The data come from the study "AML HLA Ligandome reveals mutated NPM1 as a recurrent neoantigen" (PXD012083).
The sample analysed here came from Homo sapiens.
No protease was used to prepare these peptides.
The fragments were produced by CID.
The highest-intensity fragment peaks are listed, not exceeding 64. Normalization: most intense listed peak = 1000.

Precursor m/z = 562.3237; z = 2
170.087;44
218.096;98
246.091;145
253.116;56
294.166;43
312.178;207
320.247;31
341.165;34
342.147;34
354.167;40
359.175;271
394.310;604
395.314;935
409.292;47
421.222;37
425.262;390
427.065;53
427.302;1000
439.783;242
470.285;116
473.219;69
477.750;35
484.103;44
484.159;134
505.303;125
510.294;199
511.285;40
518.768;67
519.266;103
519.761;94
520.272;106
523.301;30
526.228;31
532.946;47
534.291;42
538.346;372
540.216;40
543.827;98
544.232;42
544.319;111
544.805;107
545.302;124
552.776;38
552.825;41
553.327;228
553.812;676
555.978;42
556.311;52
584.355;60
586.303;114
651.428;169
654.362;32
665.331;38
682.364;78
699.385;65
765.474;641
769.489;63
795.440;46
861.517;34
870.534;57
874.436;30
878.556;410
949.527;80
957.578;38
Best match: NMLNLLIHR
ID confidence: secure, 99%
PTMs: none
Chemical formula: C49H86N16O12S
Calculated monoisotopic mass: 1122.6332 Da
Intensity explained: 45%
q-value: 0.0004
Stretches of unproven order: none
Matched peaks:
precursor-NH3²⁺ 553.812
y6 765.474
y7 878.556
y3 425.262
y4 538.346
b3 359.175
y7²⁺ 439.783
y2 312.178
y5 651.428
b2 246.091
y8²⁺ 505.303
b5 586.303
a2 218.096
b8 949.527
b6-NH3 682.364
b4 473.219
b6 699.385
b7-NH3 795.440
y2-H2O 294.166
b3-NH3 342.147
b3-H2O 341.165